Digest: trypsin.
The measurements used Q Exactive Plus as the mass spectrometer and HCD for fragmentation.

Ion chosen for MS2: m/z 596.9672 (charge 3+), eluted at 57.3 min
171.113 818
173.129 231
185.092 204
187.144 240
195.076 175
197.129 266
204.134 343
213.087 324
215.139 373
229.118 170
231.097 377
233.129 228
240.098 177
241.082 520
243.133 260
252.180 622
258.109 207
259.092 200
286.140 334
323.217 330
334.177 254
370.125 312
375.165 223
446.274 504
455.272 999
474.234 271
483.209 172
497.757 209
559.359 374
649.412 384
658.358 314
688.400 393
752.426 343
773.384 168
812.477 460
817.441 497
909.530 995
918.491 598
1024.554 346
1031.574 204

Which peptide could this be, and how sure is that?
EEEIEQLTEELK(gg)GK - confident

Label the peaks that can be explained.
  204.13 y2
  446.27 y3
  559.36 y4
  688.40 y5
  817.44 y6
  918.49 y7
  1031.57 y8
  259.09 b2
  241.08 b2-H2O
  370.13 b3-H2O
  483.21 b4-H2O
  231.10 a2

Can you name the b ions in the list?
b2.

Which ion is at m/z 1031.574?
At m/z 1031.574: y8, corresponding to the last 8 residues (LTEELKGK), charge 1+.